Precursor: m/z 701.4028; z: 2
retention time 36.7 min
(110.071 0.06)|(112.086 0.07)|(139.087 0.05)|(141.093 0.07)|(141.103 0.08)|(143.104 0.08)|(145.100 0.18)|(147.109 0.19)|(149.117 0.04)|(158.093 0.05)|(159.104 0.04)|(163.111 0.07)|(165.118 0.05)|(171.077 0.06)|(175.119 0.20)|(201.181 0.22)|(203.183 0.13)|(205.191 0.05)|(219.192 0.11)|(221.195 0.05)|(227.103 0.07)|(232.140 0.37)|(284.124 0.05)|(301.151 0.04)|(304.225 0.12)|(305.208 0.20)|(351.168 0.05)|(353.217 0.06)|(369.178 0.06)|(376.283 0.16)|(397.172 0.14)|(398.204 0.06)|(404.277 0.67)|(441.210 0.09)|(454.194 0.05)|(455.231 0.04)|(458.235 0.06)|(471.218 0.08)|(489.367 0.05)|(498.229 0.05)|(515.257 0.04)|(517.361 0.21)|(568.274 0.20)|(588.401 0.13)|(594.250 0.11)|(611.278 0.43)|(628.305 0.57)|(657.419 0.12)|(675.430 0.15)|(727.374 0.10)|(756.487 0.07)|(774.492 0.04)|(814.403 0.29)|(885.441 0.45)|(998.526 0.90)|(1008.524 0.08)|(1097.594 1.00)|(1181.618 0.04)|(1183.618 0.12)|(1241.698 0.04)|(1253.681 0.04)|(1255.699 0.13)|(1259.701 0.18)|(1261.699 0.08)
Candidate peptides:
1. [iTRAQ8plex]-VLASVP[Oxidation]GPEGR [90%]
Mods: an iTRAQ 8-plex tag on the N-terminus and oxidation on P6
Formula: C54[13C]7H104N17[15N]O19
Precursor error: -1.4 ppm
Explained intensity: 57%
Precursor neutral mass: 1400.791 Da
Assignments: 175.119 = y1+; 232.140 = y2+; 458.235 = y4+; 515.257 = y5+; 628.305 = y6+; 727.374 = y7+; 814.403 = y8+; 885.441 = y9+; 998.526 = y10+; 404.277 = b1+; 517.361 = b2+; 588.401 = b3+; 675.430 = b4+; 158.093 = y1-NH3+; 441.210 = y4-NH3+; 498.229 = y5-NH3+; 611.278 = y6-NH3+; 657.419 = b4-H2O+; 756.487 = b5-H2O+; 376.283 = a1+; 489.367 = a2+; 171.077 = int(P[Oxidation]G); 227.103 = int(PE); 284.124 = int(GPE); 397.172 = int(P[Oxidation]GPE); 454.194 = int(P[Oxidation]GPEG); 112.086 = imm R-NH3

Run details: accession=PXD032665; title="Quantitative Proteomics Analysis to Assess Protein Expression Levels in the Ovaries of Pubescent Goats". Sample: Capra hircus. Sample details: strain: Anhui white goat; material: ovary; itraq mix: prepubertal and pubertal ovaries. Proteins were cut into peptides with trypsin. The spectra were recorded on Q Exactive HF.